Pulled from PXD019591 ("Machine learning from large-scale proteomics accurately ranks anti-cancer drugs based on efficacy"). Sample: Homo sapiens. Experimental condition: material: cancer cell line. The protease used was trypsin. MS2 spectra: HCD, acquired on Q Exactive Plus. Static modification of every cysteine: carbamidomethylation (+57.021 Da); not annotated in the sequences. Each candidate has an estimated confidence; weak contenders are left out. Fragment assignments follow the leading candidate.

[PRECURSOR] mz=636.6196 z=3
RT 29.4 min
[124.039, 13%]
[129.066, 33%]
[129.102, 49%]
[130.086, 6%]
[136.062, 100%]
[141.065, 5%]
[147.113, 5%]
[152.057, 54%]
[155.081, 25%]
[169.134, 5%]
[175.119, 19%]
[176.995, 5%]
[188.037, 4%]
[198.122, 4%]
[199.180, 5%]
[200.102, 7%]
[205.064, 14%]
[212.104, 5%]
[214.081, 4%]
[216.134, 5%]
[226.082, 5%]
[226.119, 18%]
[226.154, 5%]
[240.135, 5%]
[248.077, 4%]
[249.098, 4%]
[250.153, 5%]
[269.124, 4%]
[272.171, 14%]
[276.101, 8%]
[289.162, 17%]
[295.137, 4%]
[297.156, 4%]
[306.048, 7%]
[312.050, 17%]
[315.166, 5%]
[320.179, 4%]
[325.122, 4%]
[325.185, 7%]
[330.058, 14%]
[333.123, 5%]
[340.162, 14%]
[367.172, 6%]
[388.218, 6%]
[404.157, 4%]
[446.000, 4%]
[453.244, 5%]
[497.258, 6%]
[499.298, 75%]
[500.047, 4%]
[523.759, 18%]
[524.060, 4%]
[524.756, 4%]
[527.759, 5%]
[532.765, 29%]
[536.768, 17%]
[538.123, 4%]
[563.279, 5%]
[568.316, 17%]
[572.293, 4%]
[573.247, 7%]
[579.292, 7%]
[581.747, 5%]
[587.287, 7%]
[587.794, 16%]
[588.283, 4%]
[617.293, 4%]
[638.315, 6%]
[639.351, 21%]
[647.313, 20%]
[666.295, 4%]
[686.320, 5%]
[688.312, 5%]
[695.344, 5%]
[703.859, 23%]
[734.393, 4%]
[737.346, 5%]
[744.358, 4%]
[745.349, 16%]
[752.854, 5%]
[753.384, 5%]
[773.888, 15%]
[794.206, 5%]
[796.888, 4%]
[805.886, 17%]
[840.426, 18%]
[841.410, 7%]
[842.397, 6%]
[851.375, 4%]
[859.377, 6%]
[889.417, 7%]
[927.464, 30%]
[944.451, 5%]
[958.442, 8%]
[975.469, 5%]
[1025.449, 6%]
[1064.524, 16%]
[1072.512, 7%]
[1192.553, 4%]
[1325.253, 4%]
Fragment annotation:
- b2, 129.066
- y1, 175.119
- b3, 200.102
- y4++, 250.153
- int. AGM(ox), 276.101
- y2, 289.162
- y6-H3PO4++, 320.179
- int. PIN, 325.185
- int. GAGM(ox), 333.123
- b5-CH4SO, 340.162
- int. TQH, 367.172
- b5, 404.157
- b6-CH4SO, 453.244
- y4, 499.298
- y10-H3PO4++, 532.765
- y5-H3PO4, 568.316
- y10++, 581.747
- y6-H3PO4, 639.351
- y12-H3PO4++, 647.313
- y5, 666.295
- y13-H3PO4++, 703.859
- y13++, 752.854
- y15-H3PO4++, 805.886
- y8-H3PO4, 840.426
- y16-H3PO4++, 841.410
- y7, 851.375
- y9-H3PO4, 927.464
- y9, 1025.449
- y10-H3PO4, 1064.524
Possible identities:
1. AGAGM(ox)ITQHSSNAS(ph)PINR (near certain, 99%)
Elemental formula: C73H123N26O30PS
Calculated mass: 1906.8357 Da
Error: +0.7 ppm
Share of listed intensity explained: 39%
Source protein: SAFB-like transcription modulator (SLTM, Q9NWH9)
Protein positions: 989-1006
Taxon: Homo sapiens
Measured neutral mass: 1906.837 Da
Residues whose order the peaks leave open: A1-G2, G4-M5, I6-Q8, N12-A13, P15-I16